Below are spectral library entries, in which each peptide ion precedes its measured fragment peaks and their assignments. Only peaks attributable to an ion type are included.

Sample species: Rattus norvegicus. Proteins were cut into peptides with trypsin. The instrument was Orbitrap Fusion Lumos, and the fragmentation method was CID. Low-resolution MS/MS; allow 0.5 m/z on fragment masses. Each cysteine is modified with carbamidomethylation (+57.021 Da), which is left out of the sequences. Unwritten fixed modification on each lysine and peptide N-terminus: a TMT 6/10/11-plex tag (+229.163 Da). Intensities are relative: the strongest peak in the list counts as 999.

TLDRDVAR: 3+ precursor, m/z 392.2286
Masse 166.06, Int. 78 = b1^2
Masse 175.05, Int. 167 = y1
Masse 246.12, Int. 101 = y2
Masse 308.78, Int. 999 = y5^2
Masse 331.26, Int. 67 = b1
Masse 345.19, Int. 340 = y3
Masse 358.30, Int. 132 = b4^2
Masse 386.15, Int. 555 = precursor-H2O^3
Masse 415.80, Int. 434 = b5^2
Masse 444.25, Int. 138 = b2
Masse 460.27, Int. 183 = y4
Masse 461.17, Int. 65 = y4 isotope
Masse 465.36, Int. 171 = b6^2
Masse 500.88, Int. 433 = b7^2
Masse 559.26, Int. 536 = b3
Masse 560.23, Int. 105 = b3 isotope
Probability: 0.99

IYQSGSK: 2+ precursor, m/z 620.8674
Masse 315.24, Int. 154 = a1
Masse 343.23, Int. 435 = b1
Masse 376.22, Int. 87 = y1
Masse 463.30, Int. 96 = y2
Masse 478.32, Int. 57 = a2
Masse 506.32, Int. 352 = b2
Masse 520.31, Int. 180 = y3
Masse 590.28, Int. 177 = y4-NH3
Masse 607.35, Int. 430 = y4
Masse 608.20, Int. 29 = y4 isotope
Masse 611.82, Int. 428 = precursor-H2O^2
Masse 634.36, Int. 162 = b3
Masse 717.37, Int. 42 = y5-H2O
Masse 718.35, Int. 84 = y5-NH3
Masse 721.35, Int. 142 = b4
Masse 735.41, Int. 229 = y5
Masse 778.42, Int. 53 = b5
Masse 865.51, Int. 69 = b6
Masse 898.48, Int. 999 = y6
Masse 899.42, Int. 51 = y6 isotope
Probability: 0.99